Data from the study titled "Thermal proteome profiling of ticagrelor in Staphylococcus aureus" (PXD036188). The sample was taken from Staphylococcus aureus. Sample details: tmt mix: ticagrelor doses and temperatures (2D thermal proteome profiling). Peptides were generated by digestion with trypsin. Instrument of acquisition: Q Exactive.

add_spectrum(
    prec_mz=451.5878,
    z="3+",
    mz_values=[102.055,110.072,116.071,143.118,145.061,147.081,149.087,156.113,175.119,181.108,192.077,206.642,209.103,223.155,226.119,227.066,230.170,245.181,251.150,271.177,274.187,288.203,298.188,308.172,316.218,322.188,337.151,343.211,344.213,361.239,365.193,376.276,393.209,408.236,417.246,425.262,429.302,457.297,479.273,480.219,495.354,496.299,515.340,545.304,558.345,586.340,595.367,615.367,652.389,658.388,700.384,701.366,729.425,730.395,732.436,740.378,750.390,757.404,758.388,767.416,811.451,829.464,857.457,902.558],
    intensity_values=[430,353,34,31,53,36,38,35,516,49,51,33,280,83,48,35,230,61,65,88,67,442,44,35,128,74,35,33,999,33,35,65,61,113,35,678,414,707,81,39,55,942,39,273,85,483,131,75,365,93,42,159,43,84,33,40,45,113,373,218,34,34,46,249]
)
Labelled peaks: 102.06 E immonium; 110.07 H immonium; 175.12 y(1); 181.11 internal AH-CO; 209.10 internal AH; 223.16 internal HI-CO; 230.17 tag ion; 251.15 internal HI; 271.18 y(2)-NH3; 288.20 y(2); 298.19 y(5)(2+); 308.17 internal VAH; 316.22 a(1); 322.19 internal AHI; 344.21 b(1); 365.19 internal GVAH; 408.24 y(3)-NH3; 425.26 y(3); 429.30 a(2); 457.30 b(2); 479.27 y(4)-NH3; 496.30 y(4); 558.35 a(3); 586.34 b(3); 595.37 y(5); 652.39 y(6); 701.37 b(4); 730.40 a(5); 740.38 b(5)-H2O; 750.39 y(7)-NH3; 758.39 b(5); 767.42 y(7); 829.46 a(6); 857.46 b(6)
Interpretation: (tmt)-NIEN(deam)GVAHIR
Estimated probability: 99%
Mods: a TMT 6/10/11-plex tag on the N-terminus and deamidation on N4; Chemical formula: C55[13C]4H98N17[15N]O18; Calculated monoisotopic mass: 1351.7411 Da; Error: +0.3 ppm; Share of listed intensity explained: 83%; Protein match: Small ribosomal subunit protein uS11 (rpsK, P66356); Species: Staphylococcus aureus; Residues the ladder does not order: none